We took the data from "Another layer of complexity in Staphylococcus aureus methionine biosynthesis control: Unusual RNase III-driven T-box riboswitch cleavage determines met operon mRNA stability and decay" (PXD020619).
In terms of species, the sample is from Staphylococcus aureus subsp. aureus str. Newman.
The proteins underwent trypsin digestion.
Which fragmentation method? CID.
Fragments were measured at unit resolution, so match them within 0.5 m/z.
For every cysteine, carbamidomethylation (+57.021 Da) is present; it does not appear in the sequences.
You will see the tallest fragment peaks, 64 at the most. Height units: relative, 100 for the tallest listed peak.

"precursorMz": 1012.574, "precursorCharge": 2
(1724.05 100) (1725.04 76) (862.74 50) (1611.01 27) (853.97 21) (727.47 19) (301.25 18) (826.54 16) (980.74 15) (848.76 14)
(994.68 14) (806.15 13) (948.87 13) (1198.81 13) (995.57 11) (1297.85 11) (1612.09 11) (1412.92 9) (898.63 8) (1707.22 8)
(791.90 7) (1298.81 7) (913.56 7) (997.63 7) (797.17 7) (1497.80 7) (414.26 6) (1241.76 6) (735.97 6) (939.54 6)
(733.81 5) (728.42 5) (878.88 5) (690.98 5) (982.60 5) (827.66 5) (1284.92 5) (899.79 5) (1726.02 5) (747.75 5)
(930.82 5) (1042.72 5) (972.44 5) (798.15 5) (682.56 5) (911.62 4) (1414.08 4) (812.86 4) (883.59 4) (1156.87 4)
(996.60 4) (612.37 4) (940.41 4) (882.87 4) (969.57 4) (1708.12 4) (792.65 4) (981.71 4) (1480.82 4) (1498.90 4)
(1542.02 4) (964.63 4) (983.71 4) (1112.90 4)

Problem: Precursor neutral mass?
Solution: Neutral mass: 2023.133 Da; formula: (m/z − 1.00728) × 2.

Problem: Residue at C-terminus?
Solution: Lysine, i.e. K.

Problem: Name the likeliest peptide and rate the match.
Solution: KLQLEDVSENKNVIIPGK 99%

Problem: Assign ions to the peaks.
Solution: {"y3": 301.25, "y4": 414.26, "b5": 612.37, "b6": 727.47, "b6 iso1": 728.42, "b14++": 806.15, "b7": 826.54, "b7 iso1": 827.66, "b15++": 862.74, "b8": 913.56, "y17++": 948.87, "y9": 982.60, "y9 iso1": 983.71, "b9": 1042.72, "y11": 1198.81, "y12": 1297.85, "y12 iso1": 1298.81, "y13": 1412.92, "y13 iso1": 1414.08, "b13-NH3": 1480.82, "b13": 1497.80, "b13 iso1": 1498.90, "y14": 1542.02, "b14": 1611.01, "b14 iso1": 1612.09, "b15": 1724.05, "b15 iso1": 1725.04}

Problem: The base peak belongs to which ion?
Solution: What appears at m/z 1724.05 is b15, namely the first 15 residues (KLQLEDVSENKNVII), charge 1+.

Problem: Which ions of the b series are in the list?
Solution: b5, b6, b7, b8, b9, b13, b14 and b15.